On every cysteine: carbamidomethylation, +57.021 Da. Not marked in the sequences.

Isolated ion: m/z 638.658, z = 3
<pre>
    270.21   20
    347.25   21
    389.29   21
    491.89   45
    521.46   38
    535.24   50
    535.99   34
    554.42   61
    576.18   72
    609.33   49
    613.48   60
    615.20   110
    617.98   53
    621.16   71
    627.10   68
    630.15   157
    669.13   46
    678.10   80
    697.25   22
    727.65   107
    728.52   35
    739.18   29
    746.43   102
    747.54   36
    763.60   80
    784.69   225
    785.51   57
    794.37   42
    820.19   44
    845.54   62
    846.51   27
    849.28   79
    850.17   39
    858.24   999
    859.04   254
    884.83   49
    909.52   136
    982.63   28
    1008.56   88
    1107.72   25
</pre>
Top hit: AKFNVENEHVEVEIEK (confidence 0.99)
Elemental formula: C84H132N22O29
Intensity explained: 58%
From protein: Activator of Hsp90 ATPase homologue 1/2-like C-terminal domain-containing protein (NWMN_2226, A0A0H3KIF7)
Protein positions: 2-17
Organism: Staphylococcus aureus
Measured neutral mass: 1912.952 Da
Residues the ladder does not order: N7-E8, E11-E13, E15-K16
Assigned peaks: 347.25 b3, 389.29 y3, 491.89 y8 2+, 535.24 b9 2+, 613.48 y10 2+, 615.20 y15 3+, 678.10 y11 2+, 727.65 y12 2+, 746.43 y6, 747.54 y6 isotope, 763.60 b13 2+, 784.69 y13 2+, 820.19 b14 2+, 845.54 y7, 846.51 y7 isotope, 858.24 y14 2+, 982.63 y8

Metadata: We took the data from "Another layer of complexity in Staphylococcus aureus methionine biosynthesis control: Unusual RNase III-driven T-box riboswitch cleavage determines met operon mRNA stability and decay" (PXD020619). The sample comes from Staphylococcus aureus subsp. aureus str. Newman. Experimental condition: strain: Newman; material: cells; medium: chemically defined medium without methionine; treatment: methionine addition after methionine deprivation; dose: 10 mM methionine. Proteins were subjected to digestion with trypsin. Fragments were measured at unit resolution, so match them within 0.5 m/z.